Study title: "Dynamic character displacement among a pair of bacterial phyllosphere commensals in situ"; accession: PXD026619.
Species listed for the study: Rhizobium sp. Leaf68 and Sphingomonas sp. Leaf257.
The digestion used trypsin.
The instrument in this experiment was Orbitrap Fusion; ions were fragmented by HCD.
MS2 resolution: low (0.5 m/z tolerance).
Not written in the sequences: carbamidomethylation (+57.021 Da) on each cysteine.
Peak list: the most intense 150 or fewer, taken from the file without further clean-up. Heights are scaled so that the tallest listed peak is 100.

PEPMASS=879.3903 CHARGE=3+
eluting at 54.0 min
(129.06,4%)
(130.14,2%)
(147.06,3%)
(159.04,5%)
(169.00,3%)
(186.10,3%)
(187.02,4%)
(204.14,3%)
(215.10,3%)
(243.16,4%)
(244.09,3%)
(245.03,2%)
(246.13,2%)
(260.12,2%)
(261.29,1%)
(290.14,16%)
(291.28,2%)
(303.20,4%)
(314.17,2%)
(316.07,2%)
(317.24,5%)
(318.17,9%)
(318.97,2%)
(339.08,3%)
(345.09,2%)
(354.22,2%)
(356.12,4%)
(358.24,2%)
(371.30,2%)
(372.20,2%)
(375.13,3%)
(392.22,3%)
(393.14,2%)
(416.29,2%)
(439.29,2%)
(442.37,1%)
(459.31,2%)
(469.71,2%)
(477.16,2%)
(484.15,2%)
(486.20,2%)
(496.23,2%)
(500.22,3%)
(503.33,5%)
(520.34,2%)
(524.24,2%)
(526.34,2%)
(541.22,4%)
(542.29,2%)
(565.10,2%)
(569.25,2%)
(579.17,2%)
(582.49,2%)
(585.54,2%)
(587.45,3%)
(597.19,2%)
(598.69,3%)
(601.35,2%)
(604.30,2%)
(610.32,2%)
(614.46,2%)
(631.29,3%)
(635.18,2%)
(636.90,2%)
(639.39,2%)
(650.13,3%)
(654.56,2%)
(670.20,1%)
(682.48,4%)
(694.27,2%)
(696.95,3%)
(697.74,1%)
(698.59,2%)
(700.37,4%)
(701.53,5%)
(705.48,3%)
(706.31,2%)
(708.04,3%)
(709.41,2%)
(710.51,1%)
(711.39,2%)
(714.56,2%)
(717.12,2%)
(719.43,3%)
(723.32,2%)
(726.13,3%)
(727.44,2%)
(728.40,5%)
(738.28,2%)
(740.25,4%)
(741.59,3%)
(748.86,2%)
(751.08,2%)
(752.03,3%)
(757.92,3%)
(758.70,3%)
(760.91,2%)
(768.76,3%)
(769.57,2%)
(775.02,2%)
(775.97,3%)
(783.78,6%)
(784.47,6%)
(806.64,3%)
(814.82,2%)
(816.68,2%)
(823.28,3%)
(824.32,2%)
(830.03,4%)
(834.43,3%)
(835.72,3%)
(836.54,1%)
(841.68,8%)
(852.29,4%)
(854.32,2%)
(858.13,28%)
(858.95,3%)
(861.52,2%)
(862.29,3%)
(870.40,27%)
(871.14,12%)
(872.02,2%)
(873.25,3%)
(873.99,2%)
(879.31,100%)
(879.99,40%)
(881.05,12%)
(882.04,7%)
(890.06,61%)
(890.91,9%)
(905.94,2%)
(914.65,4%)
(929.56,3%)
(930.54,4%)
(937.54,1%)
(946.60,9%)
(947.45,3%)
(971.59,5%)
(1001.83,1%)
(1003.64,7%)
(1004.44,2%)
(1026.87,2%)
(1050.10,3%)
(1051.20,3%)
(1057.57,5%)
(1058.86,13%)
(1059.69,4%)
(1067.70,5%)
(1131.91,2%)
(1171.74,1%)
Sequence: MWGQQNLPDSSNM(+15.99)CHETTSVGLK (confidence 99%)
Mods: oxidation on M13 | Error: +1.0 ppm | Explained intensity: 20% | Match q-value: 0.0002
Labelled peaks: 890.06 -> y(16)²⁺, 290.14 -> a(2), 946.60 -> y(17)²⁺, 318.17 -> b(2), 841.68 -> y(15)²⁺, 1003.64 -> y(18)²⁺, 783.78 -> y(14)²⁺, 159.04 -> Imm-W, 317.24 -> y(3), 971.59 -> y(9), 705.48 -> y(7), 375.13 -> b(3), 416.29 -> y(4), 706.31 -> y(7)+i